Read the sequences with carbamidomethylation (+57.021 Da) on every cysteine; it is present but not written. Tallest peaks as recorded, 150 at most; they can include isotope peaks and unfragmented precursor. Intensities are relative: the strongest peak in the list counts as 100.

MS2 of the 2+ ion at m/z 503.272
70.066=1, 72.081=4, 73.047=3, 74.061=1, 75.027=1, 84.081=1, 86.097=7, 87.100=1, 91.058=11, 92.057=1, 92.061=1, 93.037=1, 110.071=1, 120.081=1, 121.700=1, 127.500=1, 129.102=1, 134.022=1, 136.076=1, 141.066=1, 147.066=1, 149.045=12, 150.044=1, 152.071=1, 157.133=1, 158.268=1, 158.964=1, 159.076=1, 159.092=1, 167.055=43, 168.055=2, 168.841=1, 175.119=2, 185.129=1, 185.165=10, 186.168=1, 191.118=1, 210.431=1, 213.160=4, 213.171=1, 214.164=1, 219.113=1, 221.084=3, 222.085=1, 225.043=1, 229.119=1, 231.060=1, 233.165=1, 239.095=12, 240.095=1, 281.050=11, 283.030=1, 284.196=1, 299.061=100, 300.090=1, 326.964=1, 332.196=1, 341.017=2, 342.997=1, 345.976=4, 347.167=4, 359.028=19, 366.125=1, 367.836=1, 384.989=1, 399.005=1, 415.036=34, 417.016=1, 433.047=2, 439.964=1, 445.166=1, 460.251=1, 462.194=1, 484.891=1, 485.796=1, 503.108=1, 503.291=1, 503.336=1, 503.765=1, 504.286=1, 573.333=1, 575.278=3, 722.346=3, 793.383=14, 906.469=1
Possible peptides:
  VIAFLDGDR: 0.99
Molecular formula: C45H72N12O14
Monoisotopic mass: 1004.5291 Da
Bond coverage: 7 of 8
From protein: DNA primase DnaG (dnaG, A0A060HGP2)
Location: 195-203
Taxon: Nitrososphaera viennensis
Precursor neutral mass: 1004.529 Da
What each peak is:
* 175.119 = y1
* 347.167 = y3
* 462.194 = y4
* 575.278 = y5
* 722.346 = y6
* 793.383 = y7
* 906.469 = y8
* 213.160 = b2
* 284.196 = b3
* 445.166 = y4-NH3
* 185.165 = a2
* 72.081 = immonium V
* 86.097 = immonium L/I
* 120.081 = immonium F
* 87.100 = immonium L/I iso1
* 186.168 = a2 iso1
* 214.164 = b2 iso1

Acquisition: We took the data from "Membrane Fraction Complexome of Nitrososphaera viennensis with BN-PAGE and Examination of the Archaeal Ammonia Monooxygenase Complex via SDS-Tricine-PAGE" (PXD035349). Biological source: Nitrososphaera viennensis EN76. Sample conditions: strain: EN76; material: membrane fraction; medium: freshwater medium with ammonium chloride and pyruvate; setting: continuous bioreactor culture; extract: n-dodecyl-beta-D-maltoside solubilised membrane proteins, gel bands. Digestion: trypsin. Data were collected on Q Exactive HF. Charge deconvolution was applied to those fragments whose charge was readable.